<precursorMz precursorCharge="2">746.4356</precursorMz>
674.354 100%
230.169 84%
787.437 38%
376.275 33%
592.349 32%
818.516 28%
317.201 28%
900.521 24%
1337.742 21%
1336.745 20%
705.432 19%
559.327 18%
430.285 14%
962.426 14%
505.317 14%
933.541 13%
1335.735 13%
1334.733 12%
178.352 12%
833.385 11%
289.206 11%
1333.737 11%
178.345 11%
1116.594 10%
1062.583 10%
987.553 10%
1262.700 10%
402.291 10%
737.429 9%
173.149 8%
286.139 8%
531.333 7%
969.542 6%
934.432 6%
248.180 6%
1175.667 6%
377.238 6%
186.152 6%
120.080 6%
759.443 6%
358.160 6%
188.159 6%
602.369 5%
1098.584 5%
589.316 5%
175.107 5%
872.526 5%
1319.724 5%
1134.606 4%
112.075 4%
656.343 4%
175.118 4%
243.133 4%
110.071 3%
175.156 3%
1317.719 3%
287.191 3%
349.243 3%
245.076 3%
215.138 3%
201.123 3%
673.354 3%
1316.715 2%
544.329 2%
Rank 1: [TMT6plex]-SLEDLLSEK[TMT6plex] (0.99)
Elemental formula: C60[13C]8H116N12[15N]2O22
Mass error: -2.1 ppm
Explained intensity: 70%
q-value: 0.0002
Protein's organism: Homo sapiens
Observed mass: 1490.857 Da
Stretches of unproven order: none
Fragment matches: 674.35: b4, 230.17: whole tag, 787.44: b5, 376.28: y1, 592.35: y3, 818.52: y5, 317.20: b1, 900.52: b6, 705.43: y4, 559.33: b3, 430.29: b2, 505.32: y2, 933.54: y6, 289.21: a1, 1116.59: b8, 1062.58: y7, 987.55: b7, 402.29: a2, 737.43: precursor-H2O++, 531.33: a3, 969.54: b7-H2O, 1175.67: y8, 759.44: a5, 358.16: int. LED, 1098.58: b8-H2O, 872.53: a6, 656.34: b4-H2O, 243.13: int. LE, 245.08: int. ED, 215.14: int. LE-CO, 201.12: int. LS

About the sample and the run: The study's record names Homo sapiens and Mus musculus. Cryo-pulverized tumors lysed in 8M urea, LysC/trypsin digested, TMT11 labelled, high-pH RP fractionated (96 to 25 fractions); Fe-NTA phosphopeptide enrichment; Easy-nLC 1200 with Orbitrap Fusion Lumos, HCD. Experimental condition: material: patient-derived xenograft tumor; clinical group: ER-positive breast cancer; fraction: 04. Proteins were digested with trypsin. Fragmentation = HCD.